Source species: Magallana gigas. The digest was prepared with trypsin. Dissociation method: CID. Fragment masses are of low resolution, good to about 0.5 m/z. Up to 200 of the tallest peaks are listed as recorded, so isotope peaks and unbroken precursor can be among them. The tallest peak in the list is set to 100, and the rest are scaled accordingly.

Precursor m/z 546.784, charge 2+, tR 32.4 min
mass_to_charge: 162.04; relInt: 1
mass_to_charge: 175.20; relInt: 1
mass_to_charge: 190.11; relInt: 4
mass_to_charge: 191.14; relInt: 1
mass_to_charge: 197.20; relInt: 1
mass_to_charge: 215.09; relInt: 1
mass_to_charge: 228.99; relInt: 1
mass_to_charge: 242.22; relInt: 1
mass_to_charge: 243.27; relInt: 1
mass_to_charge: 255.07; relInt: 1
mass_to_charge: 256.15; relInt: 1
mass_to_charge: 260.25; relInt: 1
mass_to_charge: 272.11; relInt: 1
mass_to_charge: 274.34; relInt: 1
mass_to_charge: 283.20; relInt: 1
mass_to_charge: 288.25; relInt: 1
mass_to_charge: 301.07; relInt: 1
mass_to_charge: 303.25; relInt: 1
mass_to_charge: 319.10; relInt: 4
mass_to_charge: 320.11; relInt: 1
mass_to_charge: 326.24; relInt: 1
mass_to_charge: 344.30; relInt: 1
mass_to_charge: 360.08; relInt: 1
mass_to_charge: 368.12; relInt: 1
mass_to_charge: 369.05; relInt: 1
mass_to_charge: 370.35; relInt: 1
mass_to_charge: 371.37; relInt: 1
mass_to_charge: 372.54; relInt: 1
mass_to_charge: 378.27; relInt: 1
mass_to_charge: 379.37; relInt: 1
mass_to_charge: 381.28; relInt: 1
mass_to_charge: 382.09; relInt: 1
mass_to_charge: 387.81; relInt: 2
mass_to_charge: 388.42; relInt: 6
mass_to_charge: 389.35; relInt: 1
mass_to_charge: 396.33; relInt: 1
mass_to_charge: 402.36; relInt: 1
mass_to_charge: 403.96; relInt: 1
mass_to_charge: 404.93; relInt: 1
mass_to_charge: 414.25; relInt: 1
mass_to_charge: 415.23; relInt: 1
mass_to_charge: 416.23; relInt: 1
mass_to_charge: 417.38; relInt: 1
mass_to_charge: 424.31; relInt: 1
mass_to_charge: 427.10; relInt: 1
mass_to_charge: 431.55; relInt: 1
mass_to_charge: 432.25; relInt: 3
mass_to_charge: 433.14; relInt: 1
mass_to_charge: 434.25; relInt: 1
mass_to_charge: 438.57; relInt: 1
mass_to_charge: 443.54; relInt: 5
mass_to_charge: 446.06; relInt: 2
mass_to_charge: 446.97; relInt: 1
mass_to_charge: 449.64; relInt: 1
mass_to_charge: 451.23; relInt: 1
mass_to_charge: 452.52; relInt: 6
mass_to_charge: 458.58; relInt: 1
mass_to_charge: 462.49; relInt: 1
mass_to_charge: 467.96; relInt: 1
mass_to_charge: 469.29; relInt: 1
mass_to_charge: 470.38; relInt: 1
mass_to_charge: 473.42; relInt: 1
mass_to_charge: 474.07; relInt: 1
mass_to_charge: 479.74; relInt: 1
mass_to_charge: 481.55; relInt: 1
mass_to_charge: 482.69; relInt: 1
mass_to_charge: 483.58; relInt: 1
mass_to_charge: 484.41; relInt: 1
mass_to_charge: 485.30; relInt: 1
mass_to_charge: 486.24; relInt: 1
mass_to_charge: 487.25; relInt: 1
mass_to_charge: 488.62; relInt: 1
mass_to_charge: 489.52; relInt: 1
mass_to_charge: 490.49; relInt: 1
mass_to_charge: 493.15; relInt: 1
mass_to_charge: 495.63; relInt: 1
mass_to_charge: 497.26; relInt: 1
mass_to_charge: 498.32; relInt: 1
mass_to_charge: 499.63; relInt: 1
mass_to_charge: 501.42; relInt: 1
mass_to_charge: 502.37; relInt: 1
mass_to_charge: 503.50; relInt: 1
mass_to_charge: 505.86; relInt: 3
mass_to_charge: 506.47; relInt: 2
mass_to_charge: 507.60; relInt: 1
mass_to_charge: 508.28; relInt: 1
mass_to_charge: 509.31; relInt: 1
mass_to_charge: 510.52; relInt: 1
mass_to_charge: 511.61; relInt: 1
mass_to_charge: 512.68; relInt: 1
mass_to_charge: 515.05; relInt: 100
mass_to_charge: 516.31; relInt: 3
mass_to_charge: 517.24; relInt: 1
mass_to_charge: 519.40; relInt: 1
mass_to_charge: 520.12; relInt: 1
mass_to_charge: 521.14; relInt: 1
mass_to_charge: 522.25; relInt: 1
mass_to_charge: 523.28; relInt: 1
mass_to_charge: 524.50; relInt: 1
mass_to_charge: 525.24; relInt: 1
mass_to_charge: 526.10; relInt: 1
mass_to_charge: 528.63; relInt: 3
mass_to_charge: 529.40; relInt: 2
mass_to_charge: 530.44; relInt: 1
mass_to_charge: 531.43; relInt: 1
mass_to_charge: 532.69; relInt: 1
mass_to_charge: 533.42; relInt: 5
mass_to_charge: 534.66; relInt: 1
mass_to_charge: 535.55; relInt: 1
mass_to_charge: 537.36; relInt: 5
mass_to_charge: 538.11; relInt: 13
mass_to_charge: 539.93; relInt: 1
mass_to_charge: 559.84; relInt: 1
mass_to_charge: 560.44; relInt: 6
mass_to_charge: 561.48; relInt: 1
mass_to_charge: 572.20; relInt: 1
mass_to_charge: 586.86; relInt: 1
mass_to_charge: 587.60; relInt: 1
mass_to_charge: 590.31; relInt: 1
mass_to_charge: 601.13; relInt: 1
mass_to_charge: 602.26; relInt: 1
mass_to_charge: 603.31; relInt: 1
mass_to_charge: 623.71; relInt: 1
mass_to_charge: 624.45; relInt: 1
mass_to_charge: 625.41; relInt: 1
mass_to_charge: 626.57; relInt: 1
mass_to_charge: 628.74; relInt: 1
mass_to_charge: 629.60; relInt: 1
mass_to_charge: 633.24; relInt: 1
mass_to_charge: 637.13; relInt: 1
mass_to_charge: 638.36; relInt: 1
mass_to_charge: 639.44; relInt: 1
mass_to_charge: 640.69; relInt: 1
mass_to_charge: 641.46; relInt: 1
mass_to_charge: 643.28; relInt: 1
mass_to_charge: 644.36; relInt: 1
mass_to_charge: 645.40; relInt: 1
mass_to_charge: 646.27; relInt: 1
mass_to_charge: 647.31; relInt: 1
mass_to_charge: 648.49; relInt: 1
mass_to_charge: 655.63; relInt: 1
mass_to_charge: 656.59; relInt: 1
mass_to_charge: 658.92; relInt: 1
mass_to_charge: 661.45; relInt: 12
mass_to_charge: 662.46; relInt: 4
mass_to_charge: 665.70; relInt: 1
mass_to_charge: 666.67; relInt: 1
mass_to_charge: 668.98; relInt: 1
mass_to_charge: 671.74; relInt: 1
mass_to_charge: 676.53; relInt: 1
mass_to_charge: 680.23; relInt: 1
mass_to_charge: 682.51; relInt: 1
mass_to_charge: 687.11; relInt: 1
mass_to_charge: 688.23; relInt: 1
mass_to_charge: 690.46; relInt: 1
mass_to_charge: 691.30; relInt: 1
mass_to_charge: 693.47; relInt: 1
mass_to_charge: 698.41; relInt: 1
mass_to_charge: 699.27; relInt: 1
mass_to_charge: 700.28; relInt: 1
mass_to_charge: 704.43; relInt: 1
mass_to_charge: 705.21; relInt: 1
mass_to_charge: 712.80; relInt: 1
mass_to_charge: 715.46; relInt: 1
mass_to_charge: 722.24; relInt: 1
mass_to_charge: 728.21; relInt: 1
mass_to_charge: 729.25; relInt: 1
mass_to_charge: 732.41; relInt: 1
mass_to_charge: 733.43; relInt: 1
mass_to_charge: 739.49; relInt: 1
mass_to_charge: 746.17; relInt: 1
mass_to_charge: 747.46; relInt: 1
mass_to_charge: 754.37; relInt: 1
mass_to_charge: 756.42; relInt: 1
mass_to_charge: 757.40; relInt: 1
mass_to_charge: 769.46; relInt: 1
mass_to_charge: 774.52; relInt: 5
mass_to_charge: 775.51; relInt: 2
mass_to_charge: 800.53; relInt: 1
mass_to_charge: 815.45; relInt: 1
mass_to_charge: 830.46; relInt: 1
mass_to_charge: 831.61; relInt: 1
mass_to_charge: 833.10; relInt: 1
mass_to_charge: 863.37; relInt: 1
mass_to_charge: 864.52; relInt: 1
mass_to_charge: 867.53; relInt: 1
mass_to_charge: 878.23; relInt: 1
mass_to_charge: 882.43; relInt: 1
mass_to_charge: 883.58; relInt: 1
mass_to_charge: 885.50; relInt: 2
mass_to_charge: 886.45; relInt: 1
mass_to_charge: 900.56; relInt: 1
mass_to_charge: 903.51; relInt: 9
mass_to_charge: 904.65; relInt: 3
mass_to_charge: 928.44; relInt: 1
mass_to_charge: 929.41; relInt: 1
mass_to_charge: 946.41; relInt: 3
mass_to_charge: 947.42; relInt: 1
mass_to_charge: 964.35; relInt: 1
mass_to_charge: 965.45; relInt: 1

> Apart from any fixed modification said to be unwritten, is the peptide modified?
Yes (acetylation on the N-terminus and oxidation on M1).

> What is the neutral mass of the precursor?
M = (m/z − 1.00728) × 2 = 1091.553 Da.

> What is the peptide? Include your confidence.
1) (+42.01)-M(+15.99)ELTGDKLK [99%]

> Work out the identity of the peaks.
190.11 b1+, 319.10 b2+, 388.42 y3+, 389.35 y3+ iso1, 432.25 b3+, 433.14 b3+ iso1, 452.52 y8++, 515.05 b4-H2O+, 533.42 b4+, 538.11 precursor-H2O++, 560.44 y5+, 561.48 y5+ iso1, 661.45 y6+, 662.46 y6+ iso1, 774.52 y7+, 775.51 y7+ iso1, 903.51 y8+, 904.65 y8+ iso1, 946.41 b8+, 947.42 b8+ iso1

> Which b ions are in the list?
b1, b2, b3, b4 and b8.

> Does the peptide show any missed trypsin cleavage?
1: after K7.